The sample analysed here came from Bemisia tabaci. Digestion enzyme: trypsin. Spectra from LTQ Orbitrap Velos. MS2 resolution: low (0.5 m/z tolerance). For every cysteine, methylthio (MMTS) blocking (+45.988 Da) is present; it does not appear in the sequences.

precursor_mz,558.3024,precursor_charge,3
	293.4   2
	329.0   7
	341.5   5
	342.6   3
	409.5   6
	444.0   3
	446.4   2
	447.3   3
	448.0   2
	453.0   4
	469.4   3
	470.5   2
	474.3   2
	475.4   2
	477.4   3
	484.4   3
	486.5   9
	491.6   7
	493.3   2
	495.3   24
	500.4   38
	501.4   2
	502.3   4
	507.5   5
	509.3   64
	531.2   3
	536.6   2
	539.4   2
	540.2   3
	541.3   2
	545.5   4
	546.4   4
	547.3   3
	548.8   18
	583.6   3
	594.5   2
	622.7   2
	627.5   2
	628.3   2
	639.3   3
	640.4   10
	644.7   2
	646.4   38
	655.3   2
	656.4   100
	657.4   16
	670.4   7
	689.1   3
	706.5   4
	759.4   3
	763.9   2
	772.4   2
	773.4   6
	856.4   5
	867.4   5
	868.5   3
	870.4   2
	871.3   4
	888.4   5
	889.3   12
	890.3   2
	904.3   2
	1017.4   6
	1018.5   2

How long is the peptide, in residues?
Its length is 16 residues.

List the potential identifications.
KQGGLGEM(+15.99)SIPLLADK
Estimated confidence: 99%
Next best: none in contention

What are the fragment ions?
656.4 is y6; 856.4 is y8; 502.3 is y9²⁺; 484.4 is b5; 670.4 is b7; 904.3 is b9; 1017.4 is b10; 509.3 is b10²⁺; 500.4 is b10-H2O²⁺; 548.8 is b11-H2O²⁺; 657.4 is y6 M+1; 1018.5 is b10 M+1

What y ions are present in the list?
y6, y8 and y9.